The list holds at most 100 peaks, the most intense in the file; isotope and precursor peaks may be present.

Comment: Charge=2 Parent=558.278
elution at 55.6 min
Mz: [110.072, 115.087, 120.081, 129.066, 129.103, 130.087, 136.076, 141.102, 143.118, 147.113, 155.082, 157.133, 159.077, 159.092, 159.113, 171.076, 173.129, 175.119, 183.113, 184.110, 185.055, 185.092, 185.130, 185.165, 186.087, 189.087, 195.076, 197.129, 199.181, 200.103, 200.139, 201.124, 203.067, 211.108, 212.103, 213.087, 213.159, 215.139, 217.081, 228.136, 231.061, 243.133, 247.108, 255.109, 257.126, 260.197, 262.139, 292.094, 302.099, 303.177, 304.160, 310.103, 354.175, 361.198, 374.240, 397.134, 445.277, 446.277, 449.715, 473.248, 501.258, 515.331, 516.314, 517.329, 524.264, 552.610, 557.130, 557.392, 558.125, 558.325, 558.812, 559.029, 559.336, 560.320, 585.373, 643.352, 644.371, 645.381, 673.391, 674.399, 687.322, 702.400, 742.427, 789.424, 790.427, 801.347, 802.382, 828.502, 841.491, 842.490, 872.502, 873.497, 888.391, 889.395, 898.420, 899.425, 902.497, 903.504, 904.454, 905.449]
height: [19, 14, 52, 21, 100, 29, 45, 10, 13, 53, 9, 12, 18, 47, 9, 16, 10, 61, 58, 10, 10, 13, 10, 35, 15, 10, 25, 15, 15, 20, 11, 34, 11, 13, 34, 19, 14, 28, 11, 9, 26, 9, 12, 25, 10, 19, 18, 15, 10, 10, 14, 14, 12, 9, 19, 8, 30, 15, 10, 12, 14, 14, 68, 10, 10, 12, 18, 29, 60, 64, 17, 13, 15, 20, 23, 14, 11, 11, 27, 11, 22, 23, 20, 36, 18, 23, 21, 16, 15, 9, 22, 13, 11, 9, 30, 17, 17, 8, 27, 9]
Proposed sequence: NPDSWAANLK
Confidence in the match: secure, 99%
PTMs: none | Cleavages seen: 9 of 9 | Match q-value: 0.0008 | Neutral mass: 1114.541 Da | Stretches of unproven order: none
Marked peaks: 129.10 = y1-18, 516.31 = y5, 147.11 = y1, 159.09 = imm W, 789.42 = y7, 212.10 = b2, 445.28 = y4, 130.09 = y1-17, 904.45 = y8, 195.08 = b2-17, 702.40 = y6, 260.20 = y2, 374.24 = y3, 790.43 = y7 iso1, 446.28 = y4 iso1, 310.10 = b3-17, 501.26 = y9^2, 257.13 = int. AAN, 184.11 = a2, 397.13 = b4-17

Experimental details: The sample under study is from Tenebrio molitor. Cleavage enzyme: trypsin. Data were collected with HCD fragmentation on Q Exactive HF.